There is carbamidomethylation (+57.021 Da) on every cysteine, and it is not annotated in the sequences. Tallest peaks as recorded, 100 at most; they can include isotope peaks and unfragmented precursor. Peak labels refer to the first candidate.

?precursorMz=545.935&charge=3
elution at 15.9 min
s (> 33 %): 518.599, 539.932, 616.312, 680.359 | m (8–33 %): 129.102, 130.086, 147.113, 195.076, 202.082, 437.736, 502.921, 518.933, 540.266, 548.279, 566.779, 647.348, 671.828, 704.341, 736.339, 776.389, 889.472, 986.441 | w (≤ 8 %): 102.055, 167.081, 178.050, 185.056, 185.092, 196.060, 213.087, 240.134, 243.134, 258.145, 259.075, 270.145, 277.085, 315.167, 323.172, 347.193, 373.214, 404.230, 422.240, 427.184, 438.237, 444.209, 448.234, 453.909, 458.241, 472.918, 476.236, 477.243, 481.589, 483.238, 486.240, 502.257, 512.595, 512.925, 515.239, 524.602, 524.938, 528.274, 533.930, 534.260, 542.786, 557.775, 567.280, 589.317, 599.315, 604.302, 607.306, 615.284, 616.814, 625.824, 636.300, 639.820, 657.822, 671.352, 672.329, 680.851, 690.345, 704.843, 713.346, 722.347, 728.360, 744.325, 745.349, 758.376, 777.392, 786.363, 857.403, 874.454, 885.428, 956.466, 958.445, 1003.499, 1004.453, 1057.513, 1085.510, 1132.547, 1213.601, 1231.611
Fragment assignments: [(102.055, "a(1)"), (129.102, "y(1)-H2O"), (130.086, "y(1)-NH3"), (147.113, "y(1)"), (213.087, "b(2)-CH4SO"), (243.134, "internal-IE"), (258.145, "y(2)-H2O"), (259.075, "b(2)-H2O"), (277.085, "b(2)"), (347.193, "y(3)"), (373.214, "y(6)++"), (437.736, "y(7)++"), (438.237, "y(7)++ M+1"), (453.909, "y(11)+++"), (476.236, "y(4)"), (486.240, "b(4)-H2O"), (502.257, "y(8)++"), (502.921, "y(12)+++"), (515.239, "b(8)-H2O++"), (524.602, "parent-CH4SO+++"), (524.938, "parent-CH4SO+++ M+1"), (528.274, "internal-EERI"), (539.932, "parent-H2O+++"), (540.266, "parent-H2O+++ M+1"), (557.775, "y(9)-H2O++"), (566.779, "y(9)++"), (567.280, "y(9)++ M+1"), (589.317, "y(5)"), (607.306, "y(10)-H2O++"), (615.284, "b(5)-H2O"), (616.312, "y(10)++"), (616.814, "y(10)++ M+1"), (636.300, "b(10)-H2O++"), (671.352, "y(11)-H2O++"), (680.359, "y(11)++"), (736.339, "b(12)-H2O++"), (744.325, "b(6)-H2O"), (745.349, "b(12)++"), (874.454, "y(7)"), (1003.499, "y(8)"), (1132.547, "y(9)"), (1213.601, "y(10)-H2O"), (1231.611, "y(10)")]
Candidate peptides:
* EM(ox)KVEEERIEAEK 99%
Modifications: oxidation on M2 | Chemical formula: C67H114N18O27S | Calculated monoisotopic mass: 1634.7822 Da | Bond coverage: 11 of 12 | From protein: Large ribosomal subunit protein bL9c (KIW84_074576, A0A9D5A0R0) | Protein's organism: Pisum sativum | Order not fixed by the main ion series: A11-E12
Probably mixed in: SNIEVASSQR [z=2] - b(2) 202.082, b(3) 315.167, b(4) 444.209, y(4) 477.243, y(5) 548.279, y(6) 647.348, y(7) 776.389, y(8) 889.472

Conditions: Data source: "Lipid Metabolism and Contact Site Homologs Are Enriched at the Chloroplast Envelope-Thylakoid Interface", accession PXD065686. Source organism: Lathyrus oleraceus. Conditions of this sample: material: chloroplast membrane fraction; extract: sucrose gradient membrane fraction, in-gel tryptic digest. Proteins were digested with trypsin. Tandem mass spectra were obtained on Orbitrap Eclipse.